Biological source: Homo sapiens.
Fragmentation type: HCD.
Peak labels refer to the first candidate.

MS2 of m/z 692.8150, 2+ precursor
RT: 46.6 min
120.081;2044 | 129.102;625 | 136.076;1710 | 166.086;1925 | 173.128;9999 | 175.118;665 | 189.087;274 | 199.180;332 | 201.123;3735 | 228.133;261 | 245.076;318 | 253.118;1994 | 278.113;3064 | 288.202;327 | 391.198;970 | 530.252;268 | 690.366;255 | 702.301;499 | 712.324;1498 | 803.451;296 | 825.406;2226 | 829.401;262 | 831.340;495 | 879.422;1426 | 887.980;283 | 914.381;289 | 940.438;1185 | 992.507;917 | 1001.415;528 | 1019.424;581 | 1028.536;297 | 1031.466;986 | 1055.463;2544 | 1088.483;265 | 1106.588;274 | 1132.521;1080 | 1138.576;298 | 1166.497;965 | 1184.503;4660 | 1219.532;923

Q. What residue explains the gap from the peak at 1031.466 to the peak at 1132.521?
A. Gap of 101.055 observed, consistent with residue mass 101.048 for threonine (T).

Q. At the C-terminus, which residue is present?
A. F, that is, phenylalanine.

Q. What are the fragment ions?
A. 166.086 -> y1 +F; 253.118 -> y2 +S; 712.324 -> y6; 825.406 -> y7 +I; 940.438 -> y8 +D; 1055.463 -> y9 +D; 1184.503 -> y10 +E; 201.123 -> b2 +SL; 829.401 -> b7; 1031.466 -> b9 +SD; 1132.521 -> b10 +T; 1219.532 -> b11 +S; 1166.497 -> y10-H2O; 173.128 -> a2; 189.087 -> internal TS; 245.076 -> internal ED; 120.081 -> immonium F

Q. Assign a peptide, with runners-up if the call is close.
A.
* SLEDDIRSDTSF, very high

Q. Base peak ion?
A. m/z 173.128 is due to a2, that is, the first 2 residues (SL), charge 1+, minus CO.